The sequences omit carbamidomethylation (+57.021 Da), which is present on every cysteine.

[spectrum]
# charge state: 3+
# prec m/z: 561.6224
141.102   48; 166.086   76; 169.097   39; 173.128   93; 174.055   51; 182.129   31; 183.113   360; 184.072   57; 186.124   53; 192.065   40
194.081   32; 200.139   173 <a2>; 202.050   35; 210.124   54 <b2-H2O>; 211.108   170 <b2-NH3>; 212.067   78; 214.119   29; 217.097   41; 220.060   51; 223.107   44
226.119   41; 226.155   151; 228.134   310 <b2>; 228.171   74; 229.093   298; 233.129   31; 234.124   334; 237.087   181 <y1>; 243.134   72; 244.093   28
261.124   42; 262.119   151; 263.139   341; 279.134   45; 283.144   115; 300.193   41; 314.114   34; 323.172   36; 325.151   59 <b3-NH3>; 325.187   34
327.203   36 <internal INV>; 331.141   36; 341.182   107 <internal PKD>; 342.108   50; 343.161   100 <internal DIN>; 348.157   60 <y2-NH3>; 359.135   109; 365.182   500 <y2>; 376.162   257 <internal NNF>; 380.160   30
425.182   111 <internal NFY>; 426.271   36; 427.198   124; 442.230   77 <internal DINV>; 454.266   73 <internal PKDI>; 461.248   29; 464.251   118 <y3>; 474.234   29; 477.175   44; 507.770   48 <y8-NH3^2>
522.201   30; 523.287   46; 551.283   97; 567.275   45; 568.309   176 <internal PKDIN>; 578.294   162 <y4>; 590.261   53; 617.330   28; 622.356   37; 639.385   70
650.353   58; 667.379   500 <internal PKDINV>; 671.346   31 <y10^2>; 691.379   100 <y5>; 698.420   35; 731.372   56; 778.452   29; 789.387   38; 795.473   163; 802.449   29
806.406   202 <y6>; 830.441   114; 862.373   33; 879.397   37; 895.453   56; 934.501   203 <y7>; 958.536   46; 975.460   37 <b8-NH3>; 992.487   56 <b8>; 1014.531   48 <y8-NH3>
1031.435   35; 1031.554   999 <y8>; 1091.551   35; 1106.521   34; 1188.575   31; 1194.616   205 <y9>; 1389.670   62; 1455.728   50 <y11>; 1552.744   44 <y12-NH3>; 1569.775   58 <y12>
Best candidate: LNNFYPKDINVKW(diox)
Match confidence: 0.90
Alternatives: none close
Molecular formula: C79H115N19O22
Theoretical neutral mass: 1681.8464 Da
Bonds covered: 12 of 12
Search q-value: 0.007
Observed mass: 1681.845 Da
Residues whose order the peaks leave open: none

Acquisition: The sample was obtained from Caenorhabditis elegans. Conditions of this sample: strain: syp-4::ha(ie29); gfp::cosa-1(meIs8); genotype: HA-tagged SYP-4, GFP-tagged COSA-1; material: meiotic nuclei from germline; time: young adult (48 hours after L1); medium: peptone-enriched nematode growth medium with E. coli OP50; treatment: bait: anti-HA antibody (SYP-4::HA); extract: anti-HA immunoprecipitation, in-gel digestion. Peptides were generated by digestion with chymotrypsin.